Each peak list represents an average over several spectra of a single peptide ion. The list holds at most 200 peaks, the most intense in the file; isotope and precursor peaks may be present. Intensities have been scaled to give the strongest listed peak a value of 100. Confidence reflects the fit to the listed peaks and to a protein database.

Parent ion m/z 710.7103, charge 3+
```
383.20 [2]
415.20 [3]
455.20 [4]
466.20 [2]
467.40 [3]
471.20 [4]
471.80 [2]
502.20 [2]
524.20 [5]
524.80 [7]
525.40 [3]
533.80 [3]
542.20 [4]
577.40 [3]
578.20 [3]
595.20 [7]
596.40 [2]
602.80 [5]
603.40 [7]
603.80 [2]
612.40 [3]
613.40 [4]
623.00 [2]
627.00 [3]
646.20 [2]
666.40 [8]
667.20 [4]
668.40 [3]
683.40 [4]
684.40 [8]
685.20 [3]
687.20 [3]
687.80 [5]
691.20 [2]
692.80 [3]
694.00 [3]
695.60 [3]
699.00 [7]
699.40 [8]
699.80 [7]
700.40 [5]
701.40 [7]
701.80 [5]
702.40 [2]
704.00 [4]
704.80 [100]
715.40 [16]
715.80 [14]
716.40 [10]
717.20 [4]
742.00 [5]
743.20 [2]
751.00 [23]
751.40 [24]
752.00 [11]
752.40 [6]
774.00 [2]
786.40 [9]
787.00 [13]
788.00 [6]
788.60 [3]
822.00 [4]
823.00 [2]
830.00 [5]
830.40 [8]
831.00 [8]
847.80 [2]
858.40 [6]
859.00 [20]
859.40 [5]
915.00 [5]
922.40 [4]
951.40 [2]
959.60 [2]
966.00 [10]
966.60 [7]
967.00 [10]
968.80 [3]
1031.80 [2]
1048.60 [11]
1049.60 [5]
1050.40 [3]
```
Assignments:
y(4): 471.20
y(10): 1048.60
y(13)²⁺ +PQR: 715.40
y(14)²⁺ +A: 751.40
y(15)²⁺ +A: 786.40
y(19)²⁺: 966.00
b(4): 415.20
b(17)²⁺ or y(16)²⁺: 830.40
p-H2O³⁺: 704.80
y(10) M+1: 1049.60
Proposed sequence: QASQGSAAPQRPPAAQIPAQR
Certainty: firm, 99%
Calculated mass: 2129.1090 Da
Intensity explained: 34%
Cleavages seen: 7 of 20

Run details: The analysed material came from Danio rerio. For these spectra the fragmentation method was CID. Expect fragment mass errors of up to 0.5 m/z.